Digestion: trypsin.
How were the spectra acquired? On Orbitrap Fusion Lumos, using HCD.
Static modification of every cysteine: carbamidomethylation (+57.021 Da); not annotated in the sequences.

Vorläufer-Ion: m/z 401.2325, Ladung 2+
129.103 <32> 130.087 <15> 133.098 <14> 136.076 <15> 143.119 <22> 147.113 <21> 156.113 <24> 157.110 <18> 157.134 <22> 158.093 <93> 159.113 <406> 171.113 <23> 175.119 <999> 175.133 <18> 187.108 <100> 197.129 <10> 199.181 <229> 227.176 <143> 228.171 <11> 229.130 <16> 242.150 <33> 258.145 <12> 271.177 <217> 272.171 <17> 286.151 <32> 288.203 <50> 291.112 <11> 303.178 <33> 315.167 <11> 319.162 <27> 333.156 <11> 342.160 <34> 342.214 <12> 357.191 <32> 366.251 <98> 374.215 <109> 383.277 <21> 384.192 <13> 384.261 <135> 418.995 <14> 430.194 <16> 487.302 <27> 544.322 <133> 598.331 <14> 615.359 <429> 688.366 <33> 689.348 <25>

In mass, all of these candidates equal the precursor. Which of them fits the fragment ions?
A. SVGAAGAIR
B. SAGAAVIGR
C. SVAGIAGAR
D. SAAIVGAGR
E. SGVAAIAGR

SVAGIAGAR, listed as C. Totals of matched b and y ions: 6 for A, 1 for B, 9 for C, 2 for D and 4 for E.

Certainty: 99%
Peaks accounted for: 175.119 [y1], 303.178 [y3], 374.215 [y4], 487.302 [y5], 544.322 [y6], 615.359 [y7], 187.108 [b2], 258.145 [b3], 315.167 [b4], 157.110 [y1-H2O], 158.093 [y1-NH3], 229.130 [y2-NH3], 286.151 [y3-NH3], 357.191 [y4-NH3], 598.331 [y7-NH3], 159.113 [a2], 143.119 [VA-CO internal], 171.113 [VA internal], 242.150 [AGI internal]